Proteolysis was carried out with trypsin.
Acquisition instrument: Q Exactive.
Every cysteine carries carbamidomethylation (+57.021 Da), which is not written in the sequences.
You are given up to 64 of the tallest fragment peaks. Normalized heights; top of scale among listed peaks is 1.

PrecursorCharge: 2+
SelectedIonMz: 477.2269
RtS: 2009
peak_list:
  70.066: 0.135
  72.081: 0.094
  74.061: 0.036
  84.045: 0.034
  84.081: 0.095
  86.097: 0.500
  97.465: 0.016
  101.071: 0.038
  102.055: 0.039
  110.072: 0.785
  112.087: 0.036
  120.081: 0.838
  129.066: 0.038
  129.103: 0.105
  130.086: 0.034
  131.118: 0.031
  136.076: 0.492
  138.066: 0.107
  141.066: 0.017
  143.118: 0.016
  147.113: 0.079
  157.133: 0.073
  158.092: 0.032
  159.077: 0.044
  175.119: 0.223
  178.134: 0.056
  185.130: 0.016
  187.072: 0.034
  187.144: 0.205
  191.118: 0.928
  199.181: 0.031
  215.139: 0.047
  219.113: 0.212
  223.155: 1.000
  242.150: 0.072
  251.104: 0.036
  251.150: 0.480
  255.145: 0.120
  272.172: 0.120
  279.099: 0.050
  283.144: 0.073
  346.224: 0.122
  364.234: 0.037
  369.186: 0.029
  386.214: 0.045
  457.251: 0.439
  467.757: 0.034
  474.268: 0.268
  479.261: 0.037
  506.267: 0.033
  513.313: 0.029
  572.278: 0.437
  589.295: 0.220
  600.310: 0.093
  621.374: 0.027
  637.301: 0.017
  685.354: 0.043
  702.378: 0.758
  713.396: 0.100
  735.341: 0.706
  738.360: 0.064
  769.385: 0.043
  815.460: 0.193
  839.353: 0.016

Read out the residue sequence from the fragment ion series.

The precursor, m/z 477.2269 with charge state 2+, has neutral mass 952.439 Da.

y ladder, starting at 19.018 for water plus a proton, read from the C-terminus:
y1 175.119: +156.101 = R
y2 272.172: +97.053 = P
y3 386.214: +114.042 = N
y4 457.251: +71.037 = A
y5 572.278: +115.027 = D
y6 735.341: +163.063 = Y
Difference between MH+ and the last y ion: 218.11 = a mass that would fit A + F

Partial sequence: <gap 218.11>YDANPR.

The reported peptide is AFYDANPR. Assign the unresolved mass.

218.11 = AF (calculated 218.106)
Total: 952.440 Da calculated, 952.439 Da from the precursor.

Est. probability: 0.99
Matched peaks:
a2+: 191.12
imm(F): 120.08
y6+: 735.34
imm(Y): 136.08
y4+: 457.25
y5+: 572.28
y1+: 175.12
b2+: 219.11
imm(P): 70.07
y2-NH3+: 255.15
y2+: 272.17
int YD: 279.10
y3+: 386.21
int DA-CO: 159.08
int YD-CO: 251.10
imm(R-NH3): 112.09
int DA: 187.07
y1-NH3+: 158.09
y3-NH3+: 369.19